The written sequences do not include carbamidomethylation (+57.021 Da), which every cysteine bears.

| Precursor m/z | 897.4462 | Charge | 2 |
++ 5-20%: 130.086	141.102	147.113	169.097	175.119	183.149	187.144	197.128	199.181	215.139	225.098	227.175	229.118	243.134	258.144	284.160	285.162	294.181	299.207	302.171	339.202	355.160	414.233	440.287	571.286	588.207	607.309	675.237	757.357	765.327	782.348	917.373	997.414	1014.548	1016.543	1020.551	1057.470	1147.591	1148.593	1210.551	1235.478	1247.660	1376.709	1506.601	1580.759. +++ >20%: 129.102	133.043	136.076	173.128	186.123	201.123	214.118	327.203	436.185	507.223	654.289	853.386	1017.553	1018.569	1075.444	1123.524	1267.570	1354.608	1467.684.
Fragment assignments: 147.113 -> y1; 436.185 -> y3; 507.223 -> y4; 654.289 -> y5; 782.348 -> y6; 853.386 -> y7; 1123.524 -> y10; 1210.551 -> y11; 1267.570 -> y12; 1354.608 -> y13; 1467.684 -> y14; 1580.759 -> y15; 214.118 -> b2; 327.203 -> b3; 440.287 -> b4; 129.102 -> y1-H2O; 130.086 -> y1-NH3; 258.144 -> y2-H2O; 765.327 -> y6-NH3; 186.123 -> a2; 299.207 -> a3; 173.128 -> int LS-CO; 199.181 -> int LL-CO; 201.123 -> int LS; 227.175 -> int LL; 133.043 -> immonium C(cam)
Proposed sequence: NVLLSGSGNVAQFACEK
Estimated probability: 0.99
Mods: only the fixed ones
Calculated mass: 1792.8778 Da
Intensity explained: 63%
Cleavages seen: 12 of 16

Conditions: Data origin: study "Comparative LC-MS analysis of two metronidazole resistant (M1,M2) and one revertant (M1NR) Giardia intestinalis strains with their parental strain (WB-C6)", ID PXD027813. Sample origin: Giardia lamblia ATCC 50803. Conditions of this sample: material: trophozoite cells; medium: TYI-S-33; strain: WB-C6; genotype: parental, metronidazole sensitive. The digestion used trypsin. Acquisition: HCD on Q Exactive Plus.